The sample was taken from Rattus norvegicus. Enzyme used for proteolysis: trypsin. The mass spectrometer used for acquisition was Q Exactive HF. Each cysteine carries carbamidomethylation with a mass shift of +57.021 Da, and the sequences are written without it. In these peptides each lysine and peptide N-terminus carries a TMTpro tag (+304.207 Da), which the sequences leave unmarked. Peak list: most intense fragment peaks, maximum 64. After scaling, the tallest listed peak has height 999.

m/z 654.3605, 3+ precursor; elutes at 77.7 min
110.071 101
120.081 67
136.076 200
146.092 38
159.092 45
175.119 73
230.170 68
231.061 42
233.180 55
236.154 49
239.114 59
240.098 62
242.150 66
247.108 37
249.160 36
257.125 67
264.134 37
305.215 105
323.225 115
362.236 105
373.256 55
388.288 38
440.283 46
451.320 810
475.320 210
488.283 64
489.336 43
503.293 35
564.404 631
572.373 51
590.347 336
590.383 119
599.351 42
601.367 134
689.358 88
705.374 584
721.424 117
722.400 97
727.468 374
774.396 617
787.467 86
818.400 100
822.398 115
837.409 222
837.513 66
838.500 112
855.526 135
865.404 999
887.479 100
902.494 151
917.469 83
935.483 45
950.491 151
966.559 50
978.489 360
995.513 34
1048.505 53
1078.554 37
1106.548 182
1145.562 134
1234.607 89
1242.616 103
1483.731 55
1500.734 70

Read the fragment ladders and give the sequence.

The precursor ion at m/z 654.3605 carries charge 3+, so its neutral mass is 1960.060 Da.

Beginning at water plus a proton (19.018), read the y ions from the C-terminus:
y1 451.320: +432.302 = K(+304.21)
y2 564.404: +113.084 = L/I
y3 727.468: +163.064 = Y
y4 855.526: +128.058 = Q
Final y -> MH+: 1105.54 = a gap, not read here

Take a proton (1.007) as the start and read the b series from the N-terminus:
b1 362.236: +361.229 = G with the terminal +304.21
b2 475.320: +113.084 = L/I
b3 590.347: +115.027 = D
b4 705.374: +115.027 = D
b5 865.404: +160.030 = C(+57.02)
b6 978.489: +113.085 = L/I
b7 1106.548: +128.059 = Q
b8 1234.607: +128.059 = Q
Last b ion to MH+ minus water: 708.45 = a gap, not read here

The peptide assignment is GLDDCLQQYIK, for which the calculated mass is 1960.058 Da. The masses do not tell L from I, so that choice is not read from the ladders.

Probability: 99%
Identified fragments:
- imm. Y, 136.076
- internal DD, 231.061
- internal LQ, 242.150
- internal QQ, 257.125
- cleaved tag, 305.215
- b1, 362.236
- y1, 451.320
- b2, 475.320
- y2, 564.404
- b3, 590.347
- b4, 705.374
- y3, 727.468
- a5, 837.409
- y4-H2O, 837.513
- y4-NH3, 838.500
- y4, 855.526
- b5, 865.404
- a6, 950.491
- y5-NH3, 966.559
- b6, 978.489
- a7, 1078.554
- b7, 1106.548
- b8, 1234.607
Likely co-fragmented peptide: LATMPPMVEGEGLASR (3+, m/z 655.02): y1 175.119, b2 489.336, y5 503.293, b3 590.383, y7 689.358, b4 721.424, y8 818.400, y9 917.469, y10 1048.505, y11 1145.562, y12 1242.616